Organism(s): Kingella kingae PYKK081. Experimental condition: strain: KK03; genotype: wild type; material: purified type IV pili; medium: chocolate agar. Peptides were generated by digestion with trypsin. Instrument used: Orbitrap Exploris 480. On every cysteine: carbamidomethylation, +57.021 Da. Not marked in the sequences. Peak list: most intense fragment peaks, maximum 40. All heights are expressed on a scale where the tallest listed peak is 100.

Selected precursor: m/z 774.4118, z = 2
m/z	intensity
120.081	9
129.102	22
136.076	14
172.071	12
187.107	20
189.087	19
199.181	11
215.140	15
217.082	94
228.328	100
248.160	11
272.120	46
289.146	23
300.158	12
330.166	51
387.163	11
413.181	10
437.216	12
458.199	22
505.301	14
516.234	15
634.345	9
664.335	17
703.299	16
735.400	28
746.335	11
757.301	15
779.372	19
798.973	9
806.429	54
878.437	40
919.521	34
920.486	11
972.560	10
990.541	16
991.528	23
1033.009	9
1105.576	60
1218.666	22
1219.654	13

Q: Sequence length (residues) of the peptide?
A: Length: 15 residues.

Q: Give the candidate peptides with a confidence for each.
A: SELIDAIATESGLTK (prob. 99%)

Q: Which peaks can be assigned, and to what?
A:
| m/z | ion |
|---|---|
| 217.08 | b2 |
| 1105.58 | y11 |
| 806.43 | y8 |
| 330.17 | b3 |
| 919.52 | y9 |
| 735.40 | y7 |
| 1218.67 | y12 |
| 129.10 | y1-H2O |
| 189.09 | a2 |
| 990.54 | y10 |
| 215.14 | LT internal |
| 505.30 | y5 |
| 300.16 | IDA internal |
| 248.16 | y2 |
| 634.35 | y6 |

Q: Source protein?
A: HB (hup, A0AAX2J4J3), residues 4 to 18.